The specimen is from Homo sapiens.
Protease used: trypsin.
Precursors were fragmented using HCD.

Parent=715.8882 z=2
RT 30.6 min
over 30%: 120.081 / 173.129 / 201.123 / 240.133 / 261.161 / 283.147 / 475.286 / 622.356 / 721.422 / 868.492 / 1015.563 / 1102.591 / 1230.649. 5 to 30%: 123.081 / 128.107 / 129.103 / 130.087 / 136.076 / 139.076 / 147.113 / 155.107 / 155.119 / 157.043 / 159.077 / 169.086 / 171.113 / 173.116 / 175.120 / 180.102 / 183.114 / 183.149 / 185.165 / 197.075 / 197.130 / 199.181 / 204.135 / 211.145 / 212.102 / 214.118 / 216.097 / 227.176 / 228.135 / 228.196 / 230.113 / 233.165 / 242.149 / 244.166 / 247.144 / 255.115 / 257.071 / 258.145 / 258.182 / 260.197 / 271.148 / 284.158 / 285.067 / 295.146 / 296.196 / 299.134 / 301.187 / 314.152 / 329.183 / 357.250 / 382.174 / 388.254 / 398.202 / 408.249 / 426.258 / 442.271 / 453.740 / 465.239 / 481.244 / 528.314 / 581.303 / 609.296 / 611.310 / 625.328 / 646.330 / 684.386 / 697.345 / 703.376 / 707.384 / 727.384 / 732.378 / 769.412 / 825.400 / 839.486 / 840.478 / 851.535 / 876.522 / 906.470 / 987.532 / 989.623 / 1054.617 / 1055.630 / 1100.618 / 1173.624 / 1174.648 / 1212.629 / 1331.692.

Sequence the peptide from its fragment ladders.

For precursor m/z 715.8882 and charge 2+: neutral mass 1429.762 Da.

Reading the y ions from the C-terminus, with water plus a proton (19.018) as the start:
y1 147.113: +128.095 = K
y2 260.197: +113.084 = L/I
y? 388.254: +128.057 = possibly Q, or A + G (order not shown)
y? 475.286: +87.032 = S
y? 622.356: +147.070 = F
y? 721.422: +99.066 = V
y? 868.492: +147.070 = F
y? 1015.563: +147.071 = F
y? 1102.591: +87.028 = S
y? 1173.624: +71.033 = A
y? 1230.649: +57.025 = G
y? 1331.692: +101.043 = T
Beyond the last y ion, up to the whole peptide (MH+): 99.08 = V

b series read N-terminus first; origin at a proton (1.007):
b2 201.123: +200.116 = possibly L/I + S, or T + V (order not shown)
b3 258.145: +57.022 = G
b4 329.183: +71.038 = A

The steps fix VTGASFFVFS[128.057]LK, where a mass stands for residues that they leave open. Any L could be I.

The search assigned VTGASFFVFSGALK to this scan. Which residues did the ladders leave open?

128.057 = GA (calculated 128.059)
Whole peptide: calculated 1429.761 Da, measured 1429.762.

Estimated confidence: very high
Labelled peaks:
  120.081 imm. F
  129.103 y1-H2O
  130.087 y1-NH3
  147.113 y1
  159.077 internal TG
  173.129 a2
  183.114 b2-H2O
  201.123 b2
  212.102 internal TGA-H2O
  216.097 internal GAS
  230.113 internal TGA
  240.133 b3-H2O
  242.149 internal GAL
  247.144 internal FV
  258.145 b3
  260.197 y2
  295.146 internal FF
  301.187 a4
  329.183 b4
  382.174 internal SFF
  388.254 y4
  398.202 b5-H2O
  475.286 y5
  481.244 internal SFFV
  622.356 y6
  707.384 precursor-NH3^2+
  721.422 y7
  868.492 y8
  1015.563 y9
  1102.591 y10
  1173.624 y11
  1212.629 y12-H2O
  1230.649 y12
  1331.692 y13